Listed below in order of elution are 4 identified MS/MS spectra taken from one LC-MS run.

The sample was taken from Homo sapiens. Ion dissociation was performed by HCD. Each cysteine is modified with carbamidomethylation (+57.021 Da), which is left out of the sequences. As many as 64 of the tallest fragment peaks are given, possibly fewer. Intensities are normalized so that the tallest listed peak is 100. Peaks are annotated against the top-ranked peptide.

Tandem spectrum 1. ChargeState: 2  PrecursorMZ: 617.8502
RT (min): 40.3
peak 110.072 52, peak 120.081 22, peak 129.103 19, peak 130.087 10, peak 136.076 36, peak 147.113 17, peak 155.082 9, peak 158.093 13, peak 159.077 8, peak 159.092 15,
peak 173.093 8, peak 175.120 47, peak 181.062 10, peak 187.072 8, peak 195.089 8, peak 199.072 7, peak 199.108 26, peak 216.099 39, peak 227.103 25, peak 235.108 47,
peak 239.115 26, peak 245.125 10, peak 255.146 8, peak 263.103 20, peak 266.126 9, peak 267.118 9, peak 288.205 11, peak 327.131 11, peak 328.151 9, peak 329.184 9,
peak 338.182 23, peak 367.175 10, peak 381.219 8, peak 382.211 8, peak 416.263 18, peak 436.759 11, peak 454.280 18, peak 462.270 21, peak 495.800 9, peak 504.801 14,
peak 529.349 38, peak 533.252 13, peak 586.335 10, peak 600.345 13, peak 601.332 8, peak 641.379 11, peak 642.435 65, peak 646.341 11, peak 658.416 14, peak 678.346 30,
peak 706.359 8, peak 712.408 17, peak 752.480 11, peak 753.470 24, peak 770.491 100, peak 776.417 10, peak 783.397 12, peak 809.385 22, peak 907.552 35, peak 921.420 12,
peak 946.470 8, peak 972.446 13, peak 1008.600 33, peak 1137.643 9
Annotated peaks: 175.120 y1 +R; 288.205 y2 +L; 416.263 y3 +Q; 529.349 y4 +L; 642.435 y5 +L; 770.491 y6 +Q; 907.552 y7 +H; 454.280 y7^2; 1008.600 y8 +T; 504.801 y8^2; 1137.643 y9 +E; 227.103 b2 +PE; 328.151 b3 +T; 706.359 b6 +HQL; 158.093 y1-NH3; 753.470 y6-NH3; 495.800 y8-H2O^2; 199.108 a2; 239.115 int(TH); 266.126 int(HQ); 367.175 int(THQ); 110.072 H immonium
Peptide: PETHQLLQLR
Match confidence: almost certain
Next best: nothing close
Modifications: none
Chemical formula: C54H91N17O16
Mass error: +2.3 ppm
Protein's organism: Homo sapiens
Residues whose order the peaks leave open: none

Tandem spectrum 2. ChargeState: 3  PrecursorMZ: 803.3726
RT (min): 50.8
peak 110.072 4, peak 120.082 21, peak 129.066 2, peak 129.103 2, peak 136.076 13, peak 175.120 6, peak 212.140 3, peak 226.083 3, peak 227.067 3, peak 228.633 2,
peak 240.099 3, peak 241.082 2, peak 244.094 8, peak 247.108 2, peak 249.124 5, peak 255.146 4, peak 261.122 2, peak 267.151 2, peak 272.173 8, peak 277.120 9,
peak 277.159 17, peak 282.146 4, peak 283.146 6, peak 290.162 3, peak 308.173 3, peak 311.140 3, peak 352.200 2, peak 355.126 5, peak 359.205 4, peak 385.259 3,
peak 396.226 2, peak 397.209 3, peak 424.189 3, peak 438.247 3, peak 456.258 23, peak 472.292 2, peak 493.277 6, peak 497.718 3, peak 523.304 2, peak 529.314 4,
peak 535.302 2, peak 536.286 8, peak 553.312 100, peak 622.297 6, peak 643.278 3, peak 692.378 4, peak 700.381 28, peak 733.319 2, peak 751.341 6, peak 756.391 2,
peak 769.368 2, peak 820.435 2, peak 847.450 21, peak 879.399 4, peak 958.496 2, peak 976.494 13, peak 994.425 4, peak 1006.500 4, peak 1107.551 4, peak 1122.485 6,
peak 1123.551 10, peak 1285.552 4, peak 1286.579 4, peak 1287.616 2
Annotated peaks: 175.120 y1 +R; 272.173 y2 +P; 359.205 y3 +S; 456.258 y4 +P; 228.633 y4^2; 553.312 y5 +P; 277.159 y5^2; 700.381 y6 +F; 847.450 y7 +F; 976.494 y8 +E; 308.173 b3 +GLH; 622.297 b6 +GQE; 751.341 b7 +E; 879.399 b8 +Q; 994.425 b9 +D; 497.718 b9^2; 1122.485 b10 +Q; 1285.552 b11 +Y; 643.278 b11^2; 255.146 y2-NH3; 438.247 y4-H2O; 535.302 y5-H2O; 536.286 y5-NH3; 290.162 b3-H2O; 244.094 int(QD); 249.124 int(FE-CO); 277.120 int(FE); 282.146 int(PPS); 283.146 int(YF-CO); 311.140 int(YF); 424.189 int(FEF); 110.072 H immonium; 120.082 F immonium; 136.076 Y immonium
Peptide: GLHGQEEQDQYFEFFPPSPR
Match confidence: almost certain
Next best: nothing close
Modifications: none
Chemical formula: C110H150N28O34
Mass error: +3.8 ppm
Protein's organism: Homo sapiens
Residues whose order the peaks leave open: G1-H3, G4-E6

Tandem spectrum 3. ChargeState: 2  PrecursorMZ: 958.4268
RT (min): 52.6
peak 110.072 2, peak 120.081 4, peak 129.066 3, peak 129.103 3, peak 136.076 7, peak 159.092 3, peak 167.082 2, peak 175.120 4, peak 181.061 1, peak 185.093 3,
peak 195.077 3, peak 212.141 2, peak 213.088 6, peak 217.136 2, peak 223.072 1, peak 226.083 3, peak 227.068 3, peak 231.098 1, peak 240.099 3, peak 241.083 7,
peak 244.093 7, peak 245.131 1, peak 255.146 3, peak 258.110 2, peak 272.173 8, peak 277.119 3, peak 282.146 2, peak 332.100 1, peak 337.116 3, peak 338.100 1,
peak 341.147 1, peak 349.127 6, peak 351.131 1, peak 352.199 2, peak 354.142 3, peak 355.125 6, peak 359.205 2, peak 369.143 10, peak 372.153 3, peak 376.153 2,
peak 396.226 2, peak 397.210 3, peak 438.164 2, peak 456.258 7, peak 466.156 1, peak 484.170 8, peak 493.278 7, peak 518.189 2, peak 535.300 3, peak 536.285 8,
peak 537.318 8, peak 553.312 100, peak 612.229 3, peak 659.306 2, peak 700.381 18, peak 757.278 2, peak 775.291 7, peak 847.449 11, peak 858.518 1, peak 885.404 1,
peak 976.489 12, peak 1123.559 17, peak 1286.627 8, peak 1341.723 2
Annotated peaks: 175.120 y1 +R; 272.173 y2 +P; 359.205 y3 +S; 456.258 y4 +P; 553.312 y5 +P; 700.381 y6 +F; 847.449 y7 +F; 976.489 y8 +E; 1123.559 y9 +F; 1286.627 y10 +Y; 255.146 y2-NH3; 535.300 y5-H2O; 536.285 y5-NH3; 885.404 y14-NH3^2; 241.083 b2-H2O; 369.143 b3-H2O; 484.170 b4-H2O; 612.229 b5-H2O; 775.291 b6-H2O; 231.098 a2; 167.082 int(PS-H2O); 185.093 int(PS); 217.136 int(FP-CO); 240.099 int(EQ-H2O); 244.093 int(QD); 245.131 int(FP); 258.110 int(EQ); 277.119 int(FE); 282.146 int(PPS); 372.153 int(QDQ); 120.081 F immonium; 136.076 Y immonium
Peptide: EEQDQYFEFFPPSPR
Match confidence: almost certain
Next best: nothing close
Modifications: none
Chemical formula: C89H118N20O28
Mass error: -1.8 ppm
Protein's organism: Homo sapiens
Residues whose order the peaks leave open: E1-Q5

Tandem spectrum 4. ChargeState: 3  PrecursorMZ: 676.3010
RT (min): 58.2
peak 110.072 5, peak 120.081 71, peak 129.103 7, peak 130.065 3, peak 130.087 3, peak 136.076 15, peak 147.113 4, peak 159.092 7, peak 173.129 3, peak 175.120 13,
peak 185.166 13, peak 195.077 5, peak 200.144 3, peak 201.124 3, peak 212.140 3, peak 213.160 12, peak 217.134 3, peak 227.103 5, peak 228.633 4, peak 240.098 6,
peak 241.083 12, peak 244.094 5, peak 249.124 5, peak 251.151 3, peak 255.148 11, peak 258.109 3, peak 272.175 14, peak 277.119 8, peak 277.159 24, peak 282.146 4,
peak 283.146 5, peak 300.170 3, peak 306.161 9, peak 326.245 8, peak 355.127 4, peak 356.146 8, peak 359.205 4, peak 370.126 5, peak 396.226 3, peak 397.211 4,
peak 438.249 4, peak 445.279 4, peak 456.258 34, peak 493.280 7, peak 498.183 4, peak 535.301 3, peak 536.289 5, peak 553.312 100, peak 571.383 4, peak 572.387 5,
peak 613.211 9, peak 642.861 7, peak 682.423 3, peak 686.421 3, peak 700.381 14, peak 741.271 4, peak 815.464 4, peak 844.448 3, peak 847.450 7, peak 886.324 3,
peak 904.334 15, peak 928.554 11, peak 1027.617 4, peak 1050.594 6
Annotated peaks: 175.120 y1 +R; 272.175 y2 +P; 359.205 y3 +S; 456.258 y4 +P; 228.633 y4^2; 553.312 y5 +P; 277.159 y5^2; 700.381 y6 +F; 847.450 y7 +F; 241.083 b2 +(-17.03)-QE; 370.126 b3 +E; 498.183 b4 +Q; 613.211 b5 +D; 741.271 b6 +Q; 904.334 b7 +Y; 255.148 y2-NH3; 438.249 y4-H2O; 535.301 y5-H2O; 536.289 y5-NH3; 886.324 b7-H2O; 240.098 int(EQ-H2O); 244.094 int(QD); 249.124 int(FE-CO); 258.109 int(EQ); 277.119 int(FE); 282.146 int(PPS); 120.081 F immonium; 136.076 Y immonium
Peptide: (-17.03)-QEEQDQYFEFFPPSPR
Match confidence: almost certain
Next best: nothing close
Modifications: cyclisation to pyroglutamate on the N-terminus
Chemical formula: C94H123N21O30
Mass error: +3.3 ppm
Protein's organism: Homo sapiens
Residues whose order the peaks leave open: Q1-E2, F8-E9